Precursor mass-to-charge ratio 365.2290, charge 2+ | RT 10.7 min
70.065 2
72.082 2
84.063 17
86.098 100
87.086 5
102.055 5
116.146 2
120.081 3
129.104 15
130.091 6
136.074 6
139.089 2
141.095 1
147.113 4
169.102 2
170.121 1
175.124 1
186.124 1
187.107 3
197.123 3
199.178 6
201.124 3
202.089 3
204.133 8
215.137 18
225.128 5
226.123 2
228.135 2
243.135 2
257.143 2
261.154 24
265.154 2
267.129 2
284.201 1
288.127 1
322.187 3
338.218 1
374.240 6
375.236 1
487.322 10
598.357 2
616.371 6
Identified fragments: y1 +K (147.113) | y2 +G (204.133) | y3 +G (261.154) | y4 +L (374.240) | y5 +L (487.322) | y6 +E (616.371) | b2 +IE (243.135) | y1-H2O (129.104) | y1-NH3 (130.091) | y2-H2O (186.124) | y2-NH3 (187.107) | y6-H2O (598.357) | b2-H2O (225.128) | b3-H2O (338.218) | a2 (215.137) | internal LGG (228.135) | internal LLG (284.201) | imm. L/I (86.098) | imm. E (102.055)
Best candidate: IELLGGK
Reliability: 98%
Molecular formula: C33H60N8O10
Monoisotopic mass: 728.4432 Da
Precursor mass error: +0.3 ppm
Cleavages seen: 6 of 6
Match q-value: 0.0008
From protein: fumarate hydratase (LOC724321, A0A7M7MPS0)
Species: Apis mellifera
Neutral mass: 728.443 Da
Stretches of unproven order: none

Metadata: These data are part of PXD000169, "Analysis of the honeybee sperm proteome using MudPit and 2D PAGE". Sample species: Apis mellifera. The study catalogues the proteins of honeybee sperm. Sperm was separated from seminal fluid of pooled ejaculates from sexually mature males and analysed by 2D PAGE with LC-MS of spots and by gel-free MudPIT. Conditions of this sample: material: sperm; time: adult male, 2-3 weeks after emergence; method: MudPIT, strong cation exchange then C18, Agilent QTOF. Digestion of the proteins employed trypsin.